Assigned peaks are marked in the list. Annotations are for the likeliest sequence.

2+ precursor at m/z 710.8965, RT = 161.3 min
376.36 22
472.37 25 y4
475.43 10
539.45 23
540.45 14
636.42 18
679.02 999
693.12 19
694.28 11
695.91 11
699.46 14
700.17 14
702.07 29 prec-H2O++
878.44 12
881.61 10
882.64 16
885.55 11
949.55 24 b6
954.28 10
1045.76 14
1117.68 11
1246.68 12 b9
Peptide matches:
1. [TMT6plex]-GC[Carbamidomethyl]M[Oxidation]LIELALR [about even, 60%]

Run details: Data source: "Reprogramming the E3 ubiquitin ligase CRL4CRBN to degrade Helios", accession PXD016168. This sample is of Homo sapiens origin. Conditions of this sample: run type: fraction series; strain: Jurkat; material: cells; health: T-cell acute lymphoblastic leukemia cell line; time: 4 hours; tmt channels: vehicle (DMSO) x3, ALV1 1 µM, ALV2 1 µM; fraction: 13. The sample was digested using trypsin. Tandem mass spectra were obtained on Orbitrap Fusion Lumos by means of CID fragmentation. Fragment m/z values are accurate only to about 0.5.